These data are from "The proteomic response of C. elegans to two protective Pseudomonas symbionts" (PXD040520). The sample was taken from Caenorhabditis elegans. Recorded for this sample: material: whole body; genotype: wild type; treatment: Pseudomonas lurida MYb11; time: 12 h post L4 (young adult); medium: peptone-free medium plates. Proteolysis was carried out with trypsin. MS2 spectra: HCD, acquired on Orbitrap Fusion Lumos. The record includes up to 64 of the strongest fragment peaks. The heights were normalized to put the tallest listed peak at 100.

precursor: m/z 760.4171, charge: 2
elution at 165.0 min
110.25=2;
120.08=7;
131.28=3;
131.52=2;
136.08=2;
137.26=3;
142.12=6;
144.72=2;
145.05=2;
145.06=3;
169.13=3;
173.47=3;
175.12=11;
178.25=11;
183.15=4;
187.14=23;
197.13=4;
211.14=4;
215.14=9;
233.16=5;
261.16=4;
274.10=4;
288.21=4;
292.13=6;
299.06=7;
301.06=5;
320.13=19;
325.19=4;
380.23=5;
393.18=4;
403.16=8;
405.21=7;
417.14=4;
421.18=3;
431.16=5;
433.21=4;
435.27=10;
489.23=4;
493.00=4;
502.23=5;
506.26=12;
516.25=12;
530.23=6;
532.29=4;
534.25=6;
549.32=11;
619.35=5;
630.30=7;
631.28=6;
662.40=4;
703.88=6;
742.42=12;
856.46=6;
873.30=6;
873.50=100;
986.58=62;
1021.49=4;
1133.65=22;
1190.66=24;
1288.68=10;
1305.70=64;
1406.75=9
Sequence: LTN[+0.9840]GFLNPLNFLR
Confidence: 99%
Modifications: deamidation on N3 | Elemental formula: C71H110N18O19 | Mass error: +0.1 ppm | Bond coverage: 12 of 12 | Protein match: 2-hydroxyacyl-CoA lyase 2 (T26C12.1, O61856) | Location: 447-459 | Organism: Caenorhabditis elegans | Order not shown by the fragments: none
Fragment annotation:
873.50,y7+
1305.70,y11+
986.58,y8+
1190.66,y10+
187.14,a2+
1133.65,y9+
320.13,internal-N[+0.9840]GF
516.25,b5-H2O+
742.42,y6-NH3+
506.26,a5+
175.12,y1+
549.32,y4+
1288.68,y11-NH3+
435.27,y3+
1406.75,y12+
215.14,b2+
120.08,Imm-F
534.25,b5+
703.88,y12++
856.46,y7-NH3+
233.16,internal-FL-CO
380.23,y6++
433.21,internal-N[+0.9840]GFL
662.40,y5+
183.15,internal-PL-CO
197.13,b2-H2O+
274.10,internal-TN[+0.9840]G
261.16,internal-FL
288.21,y2+
532.29,y4-NH3+
211.14,internal-PL
421.18,internal-TN[+0.9840]GF